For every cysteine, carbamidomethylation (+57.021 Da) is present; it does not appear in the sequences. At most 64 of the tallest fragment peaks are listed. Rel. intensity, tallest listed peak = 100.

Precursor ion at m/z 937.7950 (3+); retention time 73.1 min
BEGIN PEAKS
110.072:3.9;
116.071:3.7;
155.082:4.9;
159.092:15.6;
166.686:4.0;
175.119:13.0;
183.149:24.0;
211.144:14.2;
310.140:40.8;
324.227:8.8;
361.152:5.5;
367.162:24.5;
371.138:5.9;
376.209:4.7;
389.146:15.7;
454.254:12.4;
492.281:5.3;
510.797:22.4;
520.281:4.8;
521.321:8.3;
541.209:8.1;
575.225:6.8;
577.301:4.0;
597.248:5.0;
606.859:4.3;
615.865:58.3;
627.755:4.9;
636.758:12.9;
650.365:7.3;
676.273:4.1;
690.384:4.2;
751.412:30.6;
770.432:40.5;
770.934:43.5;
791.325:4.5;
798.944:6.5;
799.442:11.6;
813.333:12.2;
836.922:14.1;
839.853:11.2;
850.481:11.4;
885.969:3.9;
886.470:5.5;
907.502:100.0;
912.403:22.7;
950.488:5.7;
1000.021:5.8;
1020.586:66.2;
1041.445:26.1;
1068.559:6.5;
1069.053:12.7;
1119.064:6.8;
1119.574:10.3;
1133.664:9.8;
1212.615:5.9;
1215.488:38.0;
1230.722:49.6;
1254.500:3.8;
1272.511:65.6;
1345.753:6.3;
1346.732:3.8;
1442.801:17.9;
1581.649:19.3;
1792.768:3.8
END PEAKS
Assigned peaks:
immonium H 110.072
int(GP) 155.082
immonium W 159.092
y1 175.119
int(PI-CO) 183.149
int(PI) 211.144
int(PPD) 310.140
int(PIL) 324.227
int(SSW) 361.152
int(GPPD) 367.162
y6++ 376.209
y8++ 454.254
y9++ 510.797
int(PPDPI) 520.281
y4 521.321
y11-H2O++ 606.859
y11++ 615.865
y5 650.365
y6 751.412
y14++ 770.432
y14++ isotope 770.934
y15++ 798.944
y15++ isotope 799.442
y7 850.481
y8 907.502
y9 1020.586
y10 1133.664
y11 1230.722
y12 1345.753
y13 1442.801
Call: ASSWWTHVEMGPPDPILGVTEAFKR
Confidence: high, 90%
Theoretical neutral mass: 2810.3850 Da; Bond coverage: 13 of 24; Organism: Homo sapiens; Observed mass: 2810.363 Da

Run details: Source organism: Homo sapiens. The sample: clinical group: histologically normal; time: adult; material: heart; extract: SDS-PAGE gel protein fractionation; method: gel fractionation, LTQ Orbitrap Velos; fraction: 11. The enzyme used for digestion was trypsin. Fragmentation was done with HCD.